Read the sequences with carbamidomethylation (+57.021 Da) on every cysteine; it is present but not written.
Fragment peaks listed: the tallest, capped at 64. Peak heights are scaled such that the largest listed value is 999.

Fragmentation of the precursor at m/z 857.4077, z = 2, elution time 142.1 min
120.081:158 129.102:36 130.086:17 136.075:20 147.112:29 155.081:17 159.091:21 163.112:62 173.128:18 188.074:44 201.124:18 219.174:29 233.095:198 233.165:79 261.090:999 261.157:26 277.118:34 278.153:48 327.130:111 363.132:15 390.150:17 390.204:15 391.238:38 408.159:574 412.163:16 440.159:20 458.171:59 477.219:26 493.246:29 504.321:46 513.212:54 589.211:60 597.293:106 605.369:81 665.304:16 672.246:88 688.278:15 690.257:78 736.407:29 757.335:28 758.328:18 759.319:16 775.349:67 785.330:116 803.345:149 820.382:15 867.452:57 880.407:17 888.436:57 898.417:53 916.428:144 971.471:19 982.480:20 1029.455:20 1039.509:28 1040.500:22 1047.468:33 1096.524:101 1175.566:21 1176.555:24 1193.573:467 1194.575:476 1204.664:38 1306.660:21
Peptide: MEFLPGGDMMTLLMK (secure)
PTMs: none; Calculated mass: 1712.8010 Da; Explained intensity: 75%; Backbone bonds with an ion: 13 of 14; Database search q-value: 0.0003; Order not fixed by the main ion series: M1-E2
Interpreted peaks:
120.081 158 F immonium
129.102 36 y1-H2O
130.086 17 y1-NH3
136.075 20 ?
147.112 29 y1
155.081 17 int(PG)
159.091 21 ?
163.112 62 ?
173.128 18 ?
188.074 44 ?
201.124 18 ?
219.174 29 ?
233.095 198 a2
233.165 79 int(FL-CO)
261.090 999 b2
261.157 26 int(FL)
277.118 34 int(EF)
278.153 48 y2
327.130 111 int(PGGD)
363.132 15 ?
390.150 17 b3-H2O
390.204 15 int(EFL)
391.238 38 y3
408.159 574 b3
412.163 16 ?
440.159 20 ?
458.171 59 int(PGGDM)
477.219 26 int(MMTL)
493.246 29 ?
504.321 46 y4
513.212 54 ?
589.211 60 int(PGGDMM)
597.293 106 y11^2+
605.369 81 y5
665.304 16 ?
672.246 88 ?
688.278 15 ?
690.257 78 ?
736.407 29 y6
757.335 28 ?
758.328 18 ?
759.319 16 ?
775.349 67 ?
785.330 116 ?
803.345 149 ?
820.382 15 ?
867.452 57 y7
880.407 17 ?
888.436 57 ?
898.417 53 ?
916.428 144 ?
971.471 19 ?
982.480 20 y8
1029.455 20 ?
1039.509 28 y9
1040.500 22 ?
1047.468 33 ?
1096.524 101 y10
1175.566 21 y11-H2O
1176.555 24 y11-NH3
1193.573 467 y11
1194.575 476 y11 M+1
1204.664 38 ?
1306.660 21 y12

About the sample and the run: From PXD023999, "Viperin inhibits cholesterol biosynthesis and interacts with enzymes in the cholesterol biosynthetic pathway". The material is from Homo sapiens. Experimental condition: strain: HEK293T; material: cells; genotype: 3x-FLAG-viperin overexpression; treatment: anti-FLAG pull-down; extract: anti-FLAG immunoprecipitation. Digestion enzyme: trypsin. Spectra were acquired by HCD fragmentation; the instrument was Orbitrap Fusion.